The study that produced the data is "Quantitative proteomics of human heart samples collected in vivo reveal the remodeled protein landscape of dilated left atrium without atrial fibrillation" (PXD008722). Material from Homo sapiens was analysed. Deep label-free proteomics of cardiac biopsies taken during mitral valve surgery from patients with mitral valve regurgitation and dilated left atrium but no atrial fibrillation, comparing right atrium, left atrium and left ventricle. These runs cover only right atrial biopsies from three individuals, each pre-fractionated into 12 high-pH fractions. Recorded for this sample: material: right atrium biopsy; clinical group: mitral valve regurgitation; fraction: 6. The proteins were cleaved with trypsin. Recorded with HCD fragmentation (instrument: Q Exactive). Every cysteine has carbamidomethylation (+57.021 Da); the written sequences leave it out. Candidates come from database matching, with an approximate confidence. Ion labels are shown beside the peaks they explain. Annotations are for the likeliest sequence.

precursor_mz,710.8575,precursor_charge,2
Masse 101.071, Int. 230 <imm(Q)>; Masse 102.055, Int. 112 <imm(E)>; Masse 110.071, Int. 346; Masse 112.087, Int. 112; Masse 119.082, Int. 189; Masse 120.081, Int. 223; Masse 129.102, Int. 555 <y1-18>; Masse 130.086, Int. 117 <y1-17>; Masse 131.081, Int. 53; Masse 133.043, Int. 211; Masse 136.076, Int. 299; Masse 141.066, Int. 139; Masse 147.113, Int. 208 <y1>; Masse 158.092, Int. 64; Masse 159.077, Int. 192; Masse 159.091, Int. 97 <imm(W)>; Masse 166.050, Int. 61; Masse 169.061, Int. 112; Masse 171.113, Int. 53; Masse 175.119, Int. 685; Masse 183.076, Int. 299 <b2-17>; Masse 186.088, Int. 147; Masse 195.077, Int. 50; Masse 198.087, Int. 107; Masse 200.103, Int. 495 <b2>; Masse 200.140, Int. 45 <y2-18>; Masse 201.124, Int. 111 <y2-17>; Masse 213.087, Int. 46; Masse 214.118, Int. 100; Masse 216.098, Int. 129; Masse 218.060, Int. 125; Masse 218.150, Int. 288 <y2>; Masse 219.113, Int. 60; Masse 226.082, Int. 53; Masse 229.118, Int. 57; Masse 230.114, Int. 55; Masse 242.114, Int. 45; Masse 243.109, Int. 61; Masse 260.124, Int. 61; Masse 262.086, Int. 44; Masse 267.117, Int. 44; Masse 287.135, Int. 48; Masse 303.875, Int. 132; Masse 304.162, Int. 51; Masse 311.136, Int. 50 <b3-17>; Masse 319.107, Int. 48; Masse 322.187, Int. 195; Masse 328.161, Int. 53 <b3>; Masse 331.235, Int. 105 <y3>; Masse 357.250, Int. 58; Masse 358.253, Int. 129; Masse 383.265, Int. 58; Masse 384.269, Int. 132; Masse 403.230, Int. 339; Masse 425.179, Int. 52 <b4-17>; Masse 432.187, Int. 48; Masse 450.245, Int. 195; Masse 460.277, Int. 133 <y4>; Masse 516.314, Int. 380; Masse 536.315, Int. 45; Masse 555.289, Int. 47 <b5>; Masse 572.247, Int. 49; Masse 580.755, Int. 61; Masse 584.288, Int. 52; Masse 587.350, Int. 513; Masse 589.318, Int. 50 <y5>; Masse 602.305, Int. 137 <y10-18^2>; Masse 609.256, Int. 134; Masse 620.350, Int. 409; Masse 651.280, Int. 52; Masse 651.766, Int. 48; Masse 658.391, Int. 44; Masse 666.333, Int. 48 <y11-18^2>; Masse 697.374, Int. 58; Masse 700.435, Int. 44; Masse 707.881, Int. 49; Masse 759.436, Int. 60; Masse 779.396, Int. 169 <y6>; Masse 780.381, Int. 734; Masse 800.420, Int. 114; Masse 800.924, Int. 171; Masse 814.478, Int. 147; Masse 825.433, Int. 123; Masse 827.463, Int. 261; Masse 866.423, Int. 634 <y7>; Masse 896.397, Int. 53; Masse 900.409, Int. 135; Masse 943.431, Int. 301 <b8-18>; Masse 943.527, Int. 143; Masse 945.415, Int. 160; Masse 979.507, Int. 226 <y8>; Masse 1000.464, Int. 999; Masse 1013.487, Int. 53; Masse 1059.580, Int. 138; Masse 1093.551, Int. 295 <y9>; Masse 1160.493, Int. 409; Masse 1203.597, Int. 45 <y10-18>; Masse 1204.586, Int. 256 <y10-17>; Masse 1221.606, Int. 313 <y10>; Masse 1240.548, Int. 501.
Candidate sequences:
1) AQQNLSW[Trp->Kynurenin]EEIAK (very likely, 90%)
Modifications: oxidation to kynurenine on W7; Chemical formula: C61H97N17O22; Monoisotopic mass: 1419.6994 Da; Explained intensity: 32%; Cleavages seen: 10 of 11; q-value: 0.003; Taxon: Homo sapiens; Order taken from the database: A1-Q2